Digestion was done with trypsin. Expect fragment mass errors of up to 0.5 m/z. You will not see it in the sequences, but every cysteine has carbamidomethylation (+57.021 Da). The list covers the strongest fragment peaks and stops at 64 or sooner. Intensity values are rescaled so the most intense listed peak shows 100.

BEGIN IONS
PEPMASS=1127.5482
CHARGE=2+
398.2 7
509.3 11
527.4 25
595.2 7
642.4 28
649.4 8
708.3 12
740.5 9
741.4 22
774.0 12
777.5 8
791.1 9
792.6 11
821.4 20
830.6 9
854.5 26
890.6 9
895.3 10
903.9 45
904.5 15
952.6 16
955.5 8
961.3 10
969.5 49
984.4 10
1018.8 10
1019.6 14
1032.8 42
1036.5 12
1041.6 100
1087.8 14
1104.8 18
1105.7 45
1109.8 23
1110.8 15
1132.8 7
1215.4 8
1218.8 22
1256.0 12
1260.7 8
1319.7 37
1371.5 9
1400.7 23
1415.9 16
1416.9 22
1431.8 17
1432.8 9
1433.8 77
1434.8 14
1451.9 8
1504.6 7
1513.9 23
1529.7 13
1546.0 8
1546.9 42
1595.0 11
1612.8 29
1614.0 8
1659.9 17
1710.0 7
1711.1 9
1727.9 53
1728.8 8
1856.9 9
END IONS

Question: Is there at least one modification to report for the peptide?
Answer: Yes; a heavy SILAC label on K11 and a heavy SILAC label on K19.

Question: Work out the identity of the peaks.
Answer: 398.2 is y3+ | 527.4 is y4+ | 642.4 is y5+ | 741.4 is y6+ | 854.5 is y7+ | 969.5 is y8+ | 1105.7 is y9+ | 1218.8 is y10+ | 1319.7 is y11+ | 1433.8 is y12+ | 1546.9 is y13+ | 774.0 is y13++ | 1659.9 is y14+ | 830.6 is y14++ | 903.9 is y15++ | 1041.6 is y17++ | 595.2 is b5+ | 708.3 is b6+ | 821.4 is b7+ | 1036.5 is b9+ | 1400.7 is b12+ | 1513.9 is b13+ | 1612.8 is b14+ | 1727.9 is b15+ | 1856.9 is b16+ | 509.3 is y4-H2O+ | 1415.9 is y12-H2O+ | 1032.8 is y17-H2O++ | 1710.0 is b15-H2O+ | 952.6 is y8-NH3+ or y16-H2O++ | 1434.8 is y12+ isotope | 1614.0 is b14+ isotope | 1711.1 is b15-H2O+ isotope | 1728.8 is b15+ isotope

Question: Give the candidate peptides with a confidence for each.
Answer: GDCDFLLNTLK(+8)DIVDENEK(+8)
Est. probability: 0.99
Runners-up: n/a

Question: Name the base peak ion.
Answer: m/z 1041.6 = y17++; the last 17 residues (CDFLLNTLKDIVDENEK), charge 2+.